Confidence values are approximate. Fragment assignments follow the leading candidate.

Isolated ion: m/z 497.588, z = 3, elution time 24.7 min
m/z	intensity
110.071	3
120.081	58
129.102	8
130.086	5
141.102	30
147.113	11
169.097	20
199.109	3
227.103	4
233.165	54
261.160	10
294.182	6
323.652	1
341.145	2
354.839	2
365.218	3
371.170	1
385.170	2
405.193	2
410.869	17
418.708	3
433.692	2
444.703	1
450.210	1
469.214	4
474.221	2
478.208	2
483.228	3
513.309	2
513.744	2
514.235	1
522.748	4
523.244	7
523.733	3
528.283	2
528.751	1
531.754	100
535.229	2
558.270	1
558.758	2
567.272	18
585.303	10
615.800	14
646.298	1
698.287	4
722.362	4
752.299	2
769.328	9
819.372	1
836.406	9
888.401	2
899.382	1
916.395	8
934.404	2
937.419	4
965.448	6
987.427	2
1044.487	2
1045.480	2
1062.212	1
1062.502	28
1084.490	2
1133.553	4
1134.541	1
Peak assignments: 110.071 -> imm H | 120.081 -> imm F | 129.102 -> y_1-H2O+ | 130.086 -> y_1-NH3+ | 141.102 -> internal PA-CO | 147.113 -> y_1+ | 169.097 -> internal PA | 199.109 -> internal PE-CO | 227.103 -> internal PE | 233.165 -> a_2+ | 261.160 -> b_2+ | 294.182 -> y_2+ | 341.145 -> internal PEN | 365.218 -> y_3+ | 410.869 -> y_11+++ | 418.708 -> y_7++ | 474.221 -> y_8-H2O++ | 478.208 -> internal PENH | 483.228 -> y_8++ | 522.748 -> y_9-H2O++ | 523.244 -> y_9-NH3++ | 528.283 -> y_4+ | 531.754 -> y_9++ | 535.229 -> internal PENHG | 558.270 -> y_10-H2O++ | 558.758 -> y_10-NH3++ | 567.272 -> y_10++ | 585.303 -> y_5+ | 615.800 -> y_11++ | 646.298 -> internal PAPENH | 698.287 -> internal PENHGY | 722.362 -> y_6+ | 819.372 -> y_7-NH3+ | 836.406 -> y_7+ | 965.448 -> y_8+ | 1044.487 -> y_9-H2O+ | 1045.480 -> y_9-NH3+ | 1062.502 -> y_9+
Best candidate: FLPAPENHGYAFK, probability 99%
Explained intensity: 88%; Backbone bonds with an ion: 11 of 12; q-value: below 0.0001; Protein: Multifunctional fusion protein (fabZ, F0RCQ3); Species: Cellulophaga lytica; Neutral mass: 1489.742 Da

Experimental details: Species in the dataset: Cellulophaga lytica and Pseudosulfitobacter pseudonitzschiae. Digest: trypsin. Spectra were acquired by HCD fragmentation; the instrument was Orbitrap Exploris 480.